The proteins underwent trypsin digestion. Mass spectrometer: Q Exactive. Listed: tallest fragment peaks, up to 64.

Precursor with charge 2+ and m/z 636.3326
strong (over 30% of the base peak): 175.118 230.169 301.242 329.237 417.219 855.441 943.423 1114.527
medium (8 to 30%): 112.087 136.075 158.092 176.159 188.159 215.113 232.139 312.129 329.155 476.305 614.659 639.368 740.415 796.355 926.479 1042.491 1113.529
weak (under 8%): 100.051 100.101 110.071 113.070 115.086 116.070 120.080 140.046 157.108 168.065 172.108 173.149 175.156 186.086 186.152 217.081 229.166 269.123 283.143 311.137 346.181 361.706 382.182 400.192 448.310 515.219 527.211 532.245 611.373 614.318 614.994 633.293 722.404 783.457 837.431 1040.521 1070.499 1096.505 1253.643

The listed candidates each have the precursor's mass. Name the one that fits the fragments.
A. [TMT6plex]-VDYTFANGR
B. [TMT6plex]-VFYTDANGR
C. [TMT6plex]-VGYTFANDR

Option B: [TMT6plex]-VFYTDANGR. Matches among the b and y ions: 9 for A, 15 for B and 3 for C.

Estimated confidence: secure, 99%
What each peak is: 417.219 is y4, 230.169 is tag ion, 855.441 is b5, 329.237 is b1, 301.242 is a1, 943.423 is y8, 175.118 is y1, 476.305 is b2, 158.092 is y1-17, 639.368 is b3, 112.087 is Imm-R-17, 796.355 is y7, 136.075 is Imm-Y, 215.113 is y2-17, 329.155 is y3-17, 926.479 is b6, 232.139 is y2, 740.415 is b4, 633.293 is y6, 532.245 is y5, 611.373 is a3, 448.310 is a2, 283.143 is int. FY-28, 400.192 is y4-17, 1040.521 is b7, 120.080 is Imm-F, 346.181 is y3, 311.137 is int. FY, 217.081 is int. TD, 722.404 is b4-18, 515.219 is y5-17, 157.108 is y1-18, 186.086 is int. AN, 837.431 is b5-18, 527.211 is int. FYTD